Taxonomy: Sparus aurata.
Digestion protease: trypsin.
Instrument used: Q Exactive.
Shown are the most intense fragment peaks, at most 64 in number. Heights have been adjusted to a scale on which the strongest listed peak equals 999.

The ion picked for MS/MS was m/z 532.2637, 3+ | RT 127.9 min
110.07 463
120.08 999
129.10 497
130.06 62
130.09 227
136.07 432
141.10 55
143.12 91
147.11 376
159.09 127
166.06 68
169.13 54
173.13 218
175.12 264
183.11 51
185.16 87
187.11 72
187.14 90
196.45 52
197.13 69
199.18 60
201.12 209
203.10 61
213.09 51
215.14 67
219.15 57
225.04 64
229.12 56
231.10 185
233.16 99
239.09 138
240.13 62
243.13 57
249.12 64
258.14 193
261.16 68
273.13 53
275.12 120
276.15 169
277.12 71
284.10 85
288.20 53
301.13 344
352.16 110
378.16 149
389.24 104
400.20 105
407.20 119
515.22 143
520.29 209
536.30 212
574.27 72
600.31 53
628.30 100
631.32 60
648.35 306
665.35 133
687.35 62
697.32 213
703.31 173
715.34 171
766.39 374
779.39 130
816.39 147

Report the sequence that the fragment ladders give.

Since the precursor at m/z 532.2637 has charge 3+, its neutral mass is 1593.769 Da.

y series from the C-terminal end, starting value H2O + H+ (19.018):
y1 175.12: +156.10 = R
y3 407.20: +232.08 = a gap that fits M + T (order open)
y4 520.29: +113.09 = L/I
y5 648.35: +128.06 = Q
y6 779.39: +131.04 = M
End of the y ladder to MH+: 815.39 = an open gap

From the N-terminus, the b series, with one proton (1.007) as its origin:
b2 275.12: +274.11 = maybe H + H
b 574.27: +299.15 = a gap that fits L/I + W (order open)
b 703.31: +129.04 = E
b 816.39: +113.08 = L/I

Putting the steps together: (274.11 Da)(299.15 Da)ELMQL(232.08 Da)R. This is not a full sequence. L is written for L/I.

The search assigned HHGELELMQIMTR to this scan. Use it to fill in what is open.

HH accounts for the 274.11 gap (calc. 274.118).
GEL accounts for the 299.15 gap (calc. 299.148).
MT accounts for the 232.08 gap (calc. 232.088).
Whole peptide: calculated 1593.776 Da, measured 1593.769.

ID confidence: confident
What each peak is: 175.12 (y1), 407.20 (y3), 520.29 (y4), 648.35 (y5), 779.39 (y6), 275.12 (b2), 231.10 (b4++), 574.27 (b5), 703.31 (b6), 352.16 (b6++), 816.39 (b7), 631.32 (y5-NH3), 110.07 (immonium H)
Probable co-eluting peptide: YHVDLSLTEFIEK [z=3] - 147.11 (y1), 276.15 (y2), 301.13 (b2), 389.24 (y3), 400.20 (b3), 515.22 (b4), 536.30 (y4), 628.30 (b5), 665.35 (y5), 715.34 (b6), 766.39 (y6)